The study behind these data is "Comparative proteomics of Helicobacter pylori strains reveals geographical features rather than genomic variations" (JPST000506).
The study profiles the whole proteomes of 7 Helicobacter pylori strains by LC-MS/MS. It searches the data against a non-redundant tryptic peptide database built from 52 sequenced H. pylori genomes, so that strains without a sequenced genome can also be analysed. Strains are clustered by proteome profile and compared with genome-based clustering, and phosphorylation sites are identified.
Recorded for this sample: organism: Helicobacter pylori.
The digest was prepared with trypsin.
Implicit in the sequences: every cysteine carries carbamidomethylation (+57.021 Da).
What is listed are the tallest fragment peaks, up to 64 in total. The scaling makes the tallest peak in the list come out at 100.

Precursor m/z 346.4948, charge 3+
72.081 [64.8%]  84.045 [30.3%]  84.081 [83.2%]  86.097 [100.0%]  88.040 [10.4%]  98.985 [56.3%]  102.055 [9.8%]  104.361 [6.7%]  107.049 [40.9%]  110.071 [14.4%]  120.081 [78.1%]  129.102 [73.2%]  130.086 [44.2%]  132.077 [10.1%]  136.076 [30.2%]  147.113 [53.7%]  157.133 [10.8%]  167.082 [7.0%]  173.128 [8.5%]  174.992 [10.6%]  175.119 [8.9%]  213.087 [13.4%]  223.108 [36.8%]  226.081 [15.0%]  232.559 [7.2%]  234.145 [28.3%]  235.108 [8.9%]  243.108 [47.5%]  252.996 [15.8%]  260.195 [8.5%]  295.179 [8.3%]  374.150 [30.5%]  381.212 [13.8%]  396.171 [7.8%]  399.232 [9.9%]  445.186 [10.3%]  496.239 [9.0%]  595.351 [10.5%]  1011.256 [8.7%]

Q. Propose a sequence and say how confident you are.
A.
1. NQMAPDFSK	99%

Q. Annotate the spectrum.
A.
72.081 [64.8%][none]  84.045 [30.3%][immonium Q-17]  84.081 [83.2%][immonium K-17]  86.097 [100.0%][none]  88.040 [10.4%][immonium D]  98.985 [56.3%][none]  102.055 [9.8%][none]  104.361 [6.7%][none]  107.049 [40.9%][none]  110.071 [14.4%][none]  120.081 [78.1%][immonium F]  129.102 [73.2%][y1-18]  130.086 [44.2%][y1-17]  132.077 [10.1%][none]  136.076 [30.2%][none]  147.113 [53.7%][y1]  157.133 [10.8%][none]  167.082 [7.0%][none]  173.128 [8.5%][none]  174.992 [10.6%][none]  175.119 [8.9%][none]  213.087 [13.4%][none]  223.108 [36.8%][none]  226.081 [15.0%][b2-17]  232.559 [7.2%][none]  234.145 [28.3%][y2]  235.108 [8.9%][none]  243.108 [47.5%][b2]  252.996 [15.8%][none]  260.195 [8.5%][none]  295.179 [8.3%][none]  374.150 [30.5%][b3]  381.212 [13.8%][y3]  396.171 [7.8%][none]  399.232 [9.9%][none]  445.186 [10.3%][b4]  496.239 [9.0%][y4]  595.351 [10.5%][none]  1011.256 [8.7%][none]

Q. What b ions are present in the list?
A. b2, b3 and b4.

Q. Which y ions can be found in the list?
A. y1, y2, y3 and y4.